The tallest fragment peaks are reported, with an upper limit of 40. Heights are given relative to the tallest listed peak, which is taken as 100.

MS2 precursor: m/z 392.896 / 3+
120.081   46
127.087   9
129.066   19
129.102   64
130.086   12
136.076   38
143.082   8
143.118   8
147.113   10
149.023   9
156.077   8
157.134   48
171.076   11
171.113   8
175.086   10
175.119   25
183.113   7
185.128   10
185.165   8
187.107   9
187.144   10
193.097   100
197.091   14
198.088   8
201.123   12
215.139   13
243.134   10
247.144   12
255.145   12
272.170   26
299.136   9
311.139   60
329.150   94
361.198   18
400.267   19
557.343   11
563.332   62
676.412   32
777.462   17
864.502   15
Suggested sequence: ALGASTLYKPR, probability 99%
Explained intensity: 31%; Bonds covered: 7 of 10; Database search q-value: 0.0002; Observed mass: 1175.666 Da
Identified fragments: 136.076: imm Y | 157.134: a2 | 175.119: y1 | 185.128: b2 | 255.145: y2-NH3 | 272.170: y2 | 400.267: y3 | 563.332: y4 | 676.412: y5 | 777.462: y6

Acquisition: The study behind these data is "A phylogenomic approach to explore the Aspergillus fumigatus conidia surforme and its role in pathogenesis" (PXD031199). Sample conditions: material: conidial surface peptides (trypsin shaving); medium: potato dextrose agar. Protein digestion was performed with trypsin. The instrument was Q Exactive HF.